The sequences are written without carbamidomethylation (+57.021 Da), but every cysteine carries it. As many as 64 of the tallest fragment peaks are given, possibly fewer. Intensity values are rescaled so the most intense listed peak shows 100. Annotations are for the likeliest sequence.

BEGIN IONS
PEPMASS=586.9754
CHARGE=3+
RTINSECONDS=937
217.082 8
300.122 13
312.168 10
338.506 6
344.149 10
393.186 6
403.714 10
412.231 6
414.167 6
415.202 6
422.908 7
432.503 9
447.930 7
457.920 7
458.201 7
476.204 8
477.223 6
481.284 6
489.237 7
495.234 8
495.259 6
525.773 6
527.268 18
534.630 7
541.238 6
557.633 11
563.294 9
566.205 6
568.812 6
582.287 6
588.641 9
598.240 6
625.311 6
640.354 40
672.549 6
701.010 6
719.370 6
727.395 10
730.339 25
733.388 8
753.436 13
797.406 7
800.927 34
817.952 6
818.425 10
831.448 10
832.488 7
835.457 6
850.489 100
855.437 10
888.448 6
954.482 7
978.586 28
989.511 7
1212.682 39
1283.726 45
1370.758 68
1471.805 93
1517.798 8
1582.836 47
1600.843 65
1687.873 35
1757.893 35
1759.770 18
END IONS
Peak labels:
  850.489 y7
  1471.805 y13
  1370.758 y12
  1600.843 y14
  1582.836 y14-H2O
  1283.726 y11
  640.354 y5
  1212.682 y10
  1687.873 y15
  800.927 y14^2
  978.586 y8
  527.268 y4
  753.436 y6
  312.168 y5-NH3^2
  727.395 y13-H2O^2
  563.294 y15^3
  476.204 b5
  495.234 b10-NH3^2
  217.082 internal SE
  832.488 y7-H2O
  481.284 y8-NH3^2
Hits:
* ASETSAFSKPILSHQR - 99%
Modifications: none | Theoretical neutral mass: 1757.9060 Da | Mass error: -1.0 ppm | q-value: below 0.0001 | Source protein: Tetratricopeptide repeat protein 28 (Ttc28, Q80XJ3) | Position in protein: 2200-2215 | Observed mass: 1757.904 Da | Residues the ladder does not order: F7-S8, S13-R16

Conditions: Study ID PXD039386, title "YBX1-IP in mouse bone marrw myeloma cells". Biological source: Mus musculus. Recorded for this sample: material: bone marrow myeloma cells; treatment: immunoprecipitation with anti-YBX1 antibody; extract: YBX1 immunoprecipitate, in-gel trypsin digest. The protease here was trypsin. Spectra were recorded on Q Exactive HF using CID fragmentation.